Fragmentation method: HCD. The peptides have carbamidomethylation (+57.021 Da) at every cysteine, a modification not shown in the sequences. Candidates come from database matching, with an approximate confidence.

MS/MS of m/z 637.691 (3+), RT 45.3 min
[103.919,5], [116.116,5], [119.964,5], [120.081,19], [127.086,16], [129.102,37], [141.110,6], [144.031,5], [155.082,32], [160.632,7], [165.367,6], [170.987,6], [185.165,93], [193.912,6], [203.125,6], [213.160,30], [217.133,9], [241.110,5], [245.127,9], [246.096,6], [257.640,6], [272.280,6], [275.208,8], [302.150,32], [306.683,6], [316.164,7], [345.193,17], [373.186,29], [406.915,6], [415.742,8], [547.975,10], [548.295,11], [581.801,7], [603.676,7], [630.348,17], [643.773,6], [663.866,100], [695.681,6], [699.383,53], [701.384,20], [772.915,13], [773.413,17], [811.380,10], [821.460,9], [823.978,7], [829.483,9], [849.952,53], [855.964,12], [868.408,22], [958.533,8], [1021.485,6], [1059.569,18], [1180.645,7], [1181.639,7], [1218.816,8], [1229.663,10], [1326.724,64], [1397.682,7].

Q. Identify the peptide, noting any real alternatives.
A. LVGPFAPGITEKAPEEKK
Confidence: very high

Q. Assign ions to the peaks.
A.
275.208 → y2
630.348 → y5
701.384 → y6
829.483 → y7
958.533 → y8
1059.569 → y9
1229.663 → y11
1326.724 → y12
663.866 → y12++
699.383 → y13++
772.915 → y14++
821.460 → y15++
849.952 → y16++
213.160 → b2
129.102 → y1-H2O
185.165 → a2
127.086 → internal-GP-CO
155.082 → internal-GP
217.133 → internal-PF-CO
245.127 → internal-PF
302.150 → internal-GPF
316.164 → internal-PFA
373.186 → internal-GPFA
120.081 → imm. F
773.413 → y14++ iso1

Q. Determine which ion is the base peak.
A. The m/z 663.866 peak is y12++, meaning the last 12 residues (PGITEKAPEEKK), charge 2+.

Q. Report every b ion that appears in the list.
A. b2.

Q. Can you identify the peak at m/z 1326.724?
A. You are looking at y12 at m/z 1326.724, which corresponds to the last 12 residues (PGITEKAPEEKK), charge 1+.

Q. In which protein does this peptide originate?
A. Perilipin-3 (PLIN3, O60664), residues 417 to 434.